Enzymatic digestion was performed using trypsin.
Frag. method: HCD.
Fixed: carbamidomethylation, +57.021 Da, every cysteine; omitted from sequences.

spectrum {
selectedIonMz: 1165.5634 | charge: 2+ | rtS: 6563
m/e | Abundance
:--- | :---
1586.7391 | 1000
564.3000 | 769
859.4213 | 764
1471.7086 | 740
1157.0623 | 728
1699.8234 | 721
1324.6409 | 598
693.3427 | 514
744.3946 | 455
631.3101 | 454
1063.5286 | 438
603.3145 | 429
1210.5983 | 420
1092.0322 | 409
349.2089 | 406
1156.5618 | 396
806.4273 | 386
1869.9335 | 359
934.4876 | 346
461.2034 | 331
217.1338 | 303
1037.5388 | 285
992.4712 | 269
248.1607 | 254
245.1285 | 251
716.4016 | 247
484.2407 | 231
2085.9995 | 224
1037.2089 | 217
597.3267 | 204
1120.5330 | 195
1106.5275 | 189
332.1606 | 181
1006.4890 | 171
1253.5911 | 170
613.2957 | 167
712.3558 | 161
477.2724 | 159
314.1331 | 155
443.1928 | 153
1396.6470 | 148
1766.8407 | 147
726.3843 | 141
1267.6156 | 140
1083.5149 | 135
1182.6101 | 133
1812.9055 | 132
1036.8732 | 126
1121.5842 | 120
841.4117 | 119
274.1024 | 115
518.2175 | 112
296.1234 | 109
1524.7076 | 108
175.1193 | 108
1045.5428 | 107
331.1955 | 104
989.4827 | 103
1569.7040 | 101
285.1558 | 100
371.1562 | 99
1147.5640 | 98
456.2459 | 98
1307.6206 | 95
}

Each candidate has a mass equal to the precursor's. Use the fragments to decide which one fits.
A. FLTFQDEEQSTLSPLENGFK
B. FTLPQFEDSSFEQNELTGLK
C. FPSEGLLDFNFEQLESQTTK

Choice C (FPSEGLLDFNFEQLESQTTK). The number of matched b and y ions is 1 for A, 1 for B and 28 for C.

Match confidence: 99%
Identified fragments: 248.1607 y2 | 349.2089 y3 | 477.2724 y4 | 564.3000 y5 | 693.3427 y6 | 806.4273 y7 | 934.4876 y8 | 1063.5286 y9 | 1210.5983 y10 | 1324.6409 y11 | 1471.7086 y12 | 1586.7391 y13 | 1699.8234 y14 | 1812.9055 y15 | 1869.9335 y16 | 2085.9995 y18 | 1092.0322 y19(2+) | 245.1285 b2 | 332.1606 b3 | 461.2034 b4 | 631.3101 b6 | 744.3946 b7 | 859.4213 b8 | 1006.4890 b9 | 1120.5330 b10 | 1396.6470 b12 | 1524.7076 b13 | 1766.8407 b15 | 331.1955 y3-H2O | 1307.6206 y11-NH3 | 1569.7040 y13-NH3 | 1083.5149 y19-NH3(2+) | 443.1928 b4-H2O | 613.2957 b6-H2O | 726.3843 b7-H2O | 841.4117 b8-H2O | 217.1338 a2 | 603.3145 a6 | 716.4016 a7 | 1156.5618 precursor-H2O(2+) | 1157.0623 precursor-NH3(2+) | 274.1024 int(SEG) | 296.1234 int(PSE-H2O) | 314.1331 int(PSE) | 371.1562 int(PSEG) | 484.2407 int(PSEGL) | 597.3267 int(PSEGLL)